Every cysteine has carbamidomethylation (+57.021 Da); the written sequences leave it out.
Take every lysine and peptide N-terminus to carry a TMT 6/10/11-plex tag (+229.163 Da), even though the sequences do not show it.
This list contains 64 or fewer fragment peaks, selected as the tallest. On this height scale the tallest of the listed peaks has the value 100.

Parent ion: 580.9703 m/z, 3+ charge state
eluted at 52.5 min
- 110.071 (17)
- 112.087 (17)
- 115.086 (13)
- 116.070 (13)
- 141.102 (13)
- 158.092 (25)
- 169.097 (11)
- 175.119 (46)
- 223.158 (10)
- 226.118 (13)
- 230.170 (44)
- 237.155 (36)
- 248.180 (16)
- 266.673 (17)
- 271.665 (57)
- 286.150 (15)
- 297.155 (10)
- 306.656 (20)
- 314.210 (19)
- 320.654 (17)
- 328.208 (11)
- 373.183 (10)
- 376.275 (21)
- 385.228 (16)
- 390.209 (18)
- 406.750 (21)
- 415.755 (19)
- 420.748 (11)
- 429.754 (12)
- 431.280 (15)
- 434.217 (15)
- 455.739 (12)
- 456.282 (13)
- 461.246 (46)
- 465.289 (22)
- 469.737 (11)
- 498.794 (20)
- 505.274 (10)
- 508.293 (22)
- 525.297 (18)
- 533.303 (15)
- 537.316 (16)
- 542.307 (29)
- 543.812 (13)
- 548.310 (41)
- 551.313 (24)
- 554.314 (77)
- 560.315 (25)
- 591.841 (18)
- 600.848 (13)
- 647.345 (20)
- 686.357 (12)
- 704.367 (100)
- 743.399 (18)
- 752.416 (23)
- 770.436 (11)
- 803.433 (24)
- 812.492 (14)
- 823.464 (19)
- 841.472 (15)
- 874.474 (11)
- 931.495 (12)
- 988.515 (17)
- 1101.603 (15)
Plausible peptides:
1. SRS(+79.97)LGGAVGSVASGAR, fairly confident
Modified residues: phosphorylation on S3 | Monoisotopic mass: 1739.8883 Da | Explained intensity: 55% | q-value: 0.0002 | Source protein: E3 ubiquitin-protein ligase ZNRF2 (ZNRF2, Q8NHG8) | Residues: 80-95 | Species: Homo sapiens | Observed mass: 1739.889 Da
Labelled peaks: 112.087 = Imm-R-NH3; 158.092 = y1-NH3; 175.119 = y1; 230.170 = cleaved tag; 237.155 = b2++; 271.665 = b3-H3PO4++; 286.150 = y3-NH3; 320.654 = b3++; 328.208 = b4-H3PO4++; 373.183 = y4-NH3; 385.228 = b6-H3PO4++; 390.209 = y4; 420.748 = b7-H3PO4++; 434.217 = b6++; 461.246 = y5; 469.737 = b7++; 498.794 = b9-H3PO4++; 542.307 = y6-H2O; 548.310 = p-H3PO4+++; 560.315 = y6; 591.841 = b11-H3PO4++; 647.345 = y7; 686.357 = y8-H2O; 704.367 = y8; 803.433 = y9; 874.474 = y10; 931.495 = y11; 988.515 = y12; 1101.603 = y13

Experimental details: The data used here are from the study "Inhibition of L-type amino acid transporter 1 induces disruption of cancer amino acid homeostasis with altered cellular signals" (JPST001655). Source organism: Homo sapiens. Sample details: material: biliary tract cancer cells; strain: KKU-100; time: 30 min; extract: Fe(III)-IMAC phosphopeptide enrichment. Proteolysis: trypsin. The instrument used was Q Exactive.